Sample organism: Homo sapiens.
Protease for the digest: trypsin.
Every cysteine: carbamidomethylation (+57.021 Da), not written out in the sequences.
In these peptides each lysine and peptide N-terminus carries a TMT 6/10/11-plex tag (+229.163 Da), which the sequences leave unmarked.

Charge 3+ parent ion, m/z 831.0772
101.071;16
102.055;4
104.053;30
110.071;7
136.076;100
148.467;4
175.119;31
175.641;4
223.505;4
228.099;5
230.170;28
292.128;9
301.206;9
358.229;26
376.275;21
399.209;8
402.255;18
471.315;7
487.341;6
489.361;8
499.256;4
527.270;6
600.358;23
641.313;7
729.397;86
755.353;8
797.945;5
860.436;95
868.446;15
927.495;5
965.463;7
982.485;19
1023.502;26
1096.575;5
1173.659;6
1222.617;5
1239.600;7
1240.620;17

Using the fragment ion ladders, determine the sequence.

Precursor at m/z 831.0772 and 3+, hence neutral mass 2490.210 Da.

y series, reading in from the C-terminus, initial value water plus a proton (19.018):
y1 175.119: +156.101 = R
y3 399.209: +224.090 = a gap (could be H + S, in either order)
y4 527.270: +128.061 = Q
y5 641.313: +114.043 = N
y6 755.353: +114.040 = N
y7 868.446: +113.093 = L/I
y8 982.485: +114.039 = N
MH+ - last y ion: 1508.73 = a gap, not read here

Series: b; read from: N-terminus; start: a proton (1.007):
b1 358.229: +357.222 = Q with the terminal +229.16
b2 471.315: +113.086 = L/I
b3 600.358: +129.043 = E
b4 729.397: +129.039 = E
b5 860.436: +131.039 = M
b6 1023.502: +163.066 = Y

Across the two ladders, b 1023.502 to the complement of y 982.485: 486.24 = a gap, not read here

The steps fix QLEEMY[486.24 Da]NLNNQ[224.090 Da]R, where a mass stands for residues that they leave open. L = Leu or Ile.

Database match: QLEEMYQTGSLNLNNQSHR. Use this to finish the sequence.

Gap 486.24 -> QTGSL (486.244)
Gap 224.090 -> SH (224.091)
Whole peptide: calculated 2490.212 Da, measured 2490.210.

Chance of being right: 99%
Peak identities: imm. Q at 101.071, imm. E at 102.055, imm. M at 104.053, imm. H at 110.071, imm. Y at 136.076, y1 at 175.119, tag ion at 230.170, internal YQ at 292.128, b1 at 358.229, y3 at 399.209, b2 at 471.315, y4 at 527.270, b3 at 600.358, y5 at 641.313, b4 at 729.397, y6 at 755.353, b5 at 860.436, y7 at 868.446, y8-NH3 at 965.463, y8 at 982.485, b6 at 1023.502